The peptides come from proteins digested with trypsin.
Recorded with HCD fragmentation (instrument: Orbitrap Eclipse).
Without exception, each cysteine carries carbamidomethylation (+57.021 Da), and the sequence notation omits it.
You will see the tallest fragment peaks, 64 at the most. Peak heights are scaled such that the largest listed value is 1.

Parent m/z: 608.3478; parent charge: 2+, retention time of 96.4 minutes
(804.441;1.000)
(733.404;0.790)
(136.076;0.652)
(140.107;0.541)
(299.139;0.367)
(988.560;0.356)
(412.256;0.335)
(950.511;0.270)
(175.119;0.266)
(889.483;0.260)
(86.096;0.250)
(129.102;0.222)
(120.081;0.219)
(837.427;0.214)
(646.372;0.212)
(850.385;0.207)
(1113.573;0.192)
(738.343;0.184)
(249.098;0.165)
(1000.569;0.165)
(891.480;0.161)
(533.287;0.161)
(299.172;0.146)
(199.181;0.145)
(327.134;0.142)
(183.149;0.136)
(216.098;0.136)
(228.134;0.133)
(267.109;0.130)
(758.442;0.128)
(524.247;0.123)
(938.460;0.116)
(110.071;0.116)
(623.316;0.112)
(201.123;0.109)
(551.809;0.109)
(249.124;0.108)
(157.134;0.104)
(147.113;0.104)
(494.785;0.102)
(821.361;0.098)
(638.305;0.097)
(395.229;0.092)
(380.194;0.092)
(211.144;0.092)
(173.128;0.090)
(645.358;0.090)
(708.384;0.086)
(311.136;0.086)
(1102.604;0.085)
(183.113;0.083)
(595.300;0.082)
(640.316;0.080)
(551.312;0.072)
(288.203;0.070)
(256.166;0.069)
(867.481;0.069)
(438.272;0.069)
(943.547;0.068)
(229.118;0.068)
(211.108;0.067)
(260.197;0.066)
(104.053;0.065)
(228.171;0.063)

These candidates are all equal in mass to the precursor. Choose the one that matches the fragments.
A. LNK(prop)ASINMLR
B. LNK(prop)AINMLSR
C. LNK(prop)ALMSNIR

The answer is LNK(prop)ASINMLR, option A.

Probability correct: 90%
Fragment assignments:
  86.096 immonium L/I
  104.053 immonium M
  175.119 y1
  211.108 b2-NH3
  228.134 b2
  288.203 y2
  395.229 b3-NH3
  412.256 b3
  494.785 y8 2+
  533.287 y4
  551.809 y9 2+
  646.372 y5
  733.404 y6
  804.441 y7
  988.560 y8
  1102.604 y9